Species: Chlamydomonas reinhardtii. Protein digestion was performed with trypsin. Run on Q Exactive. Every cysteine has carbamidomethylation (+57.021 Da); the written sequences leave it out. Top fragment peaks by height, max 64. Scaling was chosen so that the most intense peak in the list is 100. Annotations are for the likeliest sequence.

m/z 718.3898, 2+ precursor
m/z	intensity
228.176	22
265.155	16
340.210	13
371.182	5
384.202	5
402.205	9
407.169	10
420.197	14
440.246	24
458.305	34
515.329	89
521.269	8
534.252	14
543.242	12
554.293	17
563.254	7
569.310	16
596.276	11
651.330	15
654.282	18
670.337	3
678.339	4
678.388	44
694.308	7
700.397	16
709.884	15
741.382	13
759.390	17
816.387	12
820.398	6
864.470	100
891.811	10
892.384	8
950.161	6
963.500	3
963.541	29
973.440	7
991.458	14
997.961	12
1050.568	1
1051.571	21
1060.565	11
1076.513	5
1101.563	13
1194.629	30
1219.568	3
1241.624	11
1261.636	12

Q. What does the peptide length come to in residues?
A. It has 14 residues.

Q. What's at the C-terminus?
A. Arginine, symbol R.

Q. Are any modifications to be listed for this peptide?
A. No reportable modification.

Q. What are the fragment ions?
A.
407.169	internal-WYG
458.305	y4
515.329	y5
554.293	b7-H2O
569.310	y10 2+
678.388	y6
709.884	parent-NH3 2+
864.470	y7
963.541	y8
1050.568	y9
1194.629	y11
1261.636	b13

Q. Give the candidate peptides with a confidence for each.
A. LGAGSSVWYGAVLR
Estimated probability: 0.99
Alternative assignments: -

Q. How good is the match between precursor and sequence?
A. The calculated m/z equals 718.3883; accordingly, the error equals +2.2 ppm.

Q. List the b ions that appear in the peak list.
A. b13.

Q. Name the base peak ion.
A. m/z 864.470 is labelled y7, which refers to the last 7 residues (WYGAVLR), charge 1+.

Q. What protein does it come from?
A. Mitochondrial NADH:ubiquinone oxidoreductase 32 kDa subunit (Gclp1, Q6S7R7), residues 122 to 135.